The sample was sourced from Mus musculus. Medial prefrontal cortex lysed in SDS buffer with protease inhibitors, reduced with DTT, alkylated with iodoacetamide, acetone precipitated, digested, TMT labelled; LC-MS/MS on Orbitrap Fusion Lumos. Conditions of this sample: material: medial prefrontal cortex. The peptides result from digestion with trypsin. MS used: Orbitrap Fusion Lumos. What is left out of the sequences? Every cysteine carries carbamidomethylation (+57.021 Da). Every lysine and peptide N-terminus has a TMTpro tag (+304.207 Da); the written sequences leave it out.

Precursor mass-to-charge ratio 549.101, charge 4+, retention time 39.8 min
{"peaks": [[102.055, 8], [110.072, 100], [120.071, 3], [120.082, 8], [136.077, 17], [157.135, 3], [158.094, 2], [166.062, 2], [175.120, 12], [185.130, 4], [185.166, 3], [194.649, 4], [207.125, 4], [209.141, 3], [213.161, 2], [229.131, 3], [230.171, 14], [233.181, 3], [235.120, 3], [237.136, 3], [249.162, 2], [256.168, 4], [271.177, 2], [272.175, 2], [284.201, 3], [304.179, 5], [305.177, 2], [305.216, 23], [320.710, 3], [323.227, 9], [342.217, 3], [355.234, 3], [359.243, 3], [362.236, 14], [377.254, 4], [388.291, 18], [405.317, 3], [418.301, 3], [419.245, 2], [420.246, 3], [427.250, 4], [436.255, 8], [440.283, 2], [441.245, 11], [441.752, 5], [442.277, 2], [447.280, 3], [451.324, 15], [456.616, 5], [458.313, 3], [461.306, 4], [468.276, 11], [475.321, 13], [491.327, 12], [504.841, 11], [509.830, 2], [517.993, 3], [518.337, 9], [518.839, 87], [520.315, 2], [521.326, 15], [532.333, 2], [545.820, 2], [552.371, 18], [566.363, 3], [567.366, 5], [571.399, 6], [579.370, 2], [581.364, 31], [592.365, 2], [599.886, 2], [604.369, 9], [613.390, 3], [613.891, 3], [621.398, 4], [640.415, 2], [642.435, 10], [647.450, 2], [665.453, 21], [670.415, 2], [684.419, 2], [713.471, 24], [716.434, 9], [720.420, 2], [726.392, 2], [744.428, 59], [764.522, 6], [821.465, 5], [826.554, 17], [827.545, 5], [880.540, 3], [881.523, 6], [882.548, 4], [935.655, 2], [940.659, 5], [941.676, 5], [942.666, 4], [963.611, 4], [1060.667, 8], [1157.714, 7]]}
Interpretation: GLEKPPHLAALVLAR (confident, 99%)
PTMs: only the fixed ones; Elemental formula: C89[13C]14H175N23[15N]4O24; Theoretical neutral mass: 2192.3654 Da; Cleavages seen: 13 of 14; Source protein: N-acylneuraminate cytidylyltransferase (Cmas, Q99KK2); Residues: 36-50; Species: Mus musculus; Measured neutral mass: 2192.375 Da; Residues the ladder does not order: L13-A14
Matched peaks:
y1 175.120
y3 359.243
y4 458.313
y5 571.399
y6 642.435
y7 713.471
y8 826.554
y9 963.611
y10 1060.667
y11 1157.714
y11^2+ 579.370
b1 362.236
b2 475.321
b3 604.369
b4^2+ 518.839
b5^2+ 567.366
b7^2+ 684.419
b7^3+ 456.616
b9^3+ 517.993
y1-NH3 158.094
y2-NH3 229.131
y3-NH3 342.217
b4-H2O^2+ 509.830
int. LA-CO 157.135
int. LA 185.130
int. LV-CO 185.166
int. PH-CO 207.125
int. LV 213.161
int. PH 235.120
int. LAA 256.168
int. ALV 284.201
int. AALV 355.234
int. PHLA 419.245
imm(E) 102.055
imm(H) 110.072
cleaved tag 305.216